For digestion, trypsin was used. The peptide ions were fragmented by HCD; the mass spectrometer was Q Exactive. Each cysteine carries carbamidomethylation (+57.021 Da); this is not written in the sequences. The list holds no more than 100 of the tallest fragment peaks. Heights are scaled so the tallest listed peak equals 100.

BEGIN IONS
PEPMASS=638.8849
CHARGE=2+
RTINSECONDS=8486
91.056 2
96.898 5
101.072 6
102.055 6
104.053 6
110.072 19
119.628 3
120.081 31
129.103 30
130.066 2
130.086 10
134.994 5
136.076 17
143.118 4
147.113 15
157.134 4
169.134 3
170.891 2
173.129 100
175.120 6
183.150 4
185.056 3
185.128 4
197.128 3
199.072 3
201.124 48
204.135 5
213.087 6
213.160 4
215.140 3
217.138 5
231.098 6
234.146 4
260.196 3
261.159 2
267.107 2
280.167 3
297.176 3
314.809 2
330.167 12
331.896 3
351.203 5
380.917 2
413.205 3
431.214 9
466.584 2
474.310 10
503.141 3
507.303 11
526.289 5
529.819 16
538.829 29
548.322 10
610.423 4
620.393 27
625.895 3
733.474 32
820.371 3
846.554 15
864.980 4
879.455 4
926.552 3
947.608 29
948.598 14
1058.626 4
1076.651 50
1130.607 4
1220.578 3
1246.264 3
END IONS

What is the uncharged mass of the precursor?
Neutral mass = 2 × (m/z − 1.00728) = 1275.755 Da.

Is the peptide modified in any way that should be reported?
The answer is no.

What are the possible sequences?
  TVETLLLRFGK	near certain

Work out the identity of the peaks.
mz,ion
147.113,y1
204.135,y2
351.203,y3
507.303,y4
620.393,y5
733.474,y6
846.554,y7
947.608,y8
474.310,y8++
1076.651,y9
538.829,y9++
201.124,b2
330.167,b3
431.214,b4
129.103,y1-H2O
130.086,y1-NH3
529.819,y9-H2O++
413.205,b4-H2O
526.289,b5-H2O
173.129,a2
197.128,internal-TL-H2O
213.087,internal-ET-H2O
215.140,internal-TL
231.098,internal-ET
102.055,E immonium
120.081,F immonium

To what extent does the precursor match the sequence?
The expected m/z is 638.8848, making the error +0.1 ppm.

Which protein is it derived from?
Complex I assembly factor ACAD9, mitochondrial (Acad9, Q8JZN5), residues 515 to 525.

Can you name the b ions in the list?
b2, b3 and b4.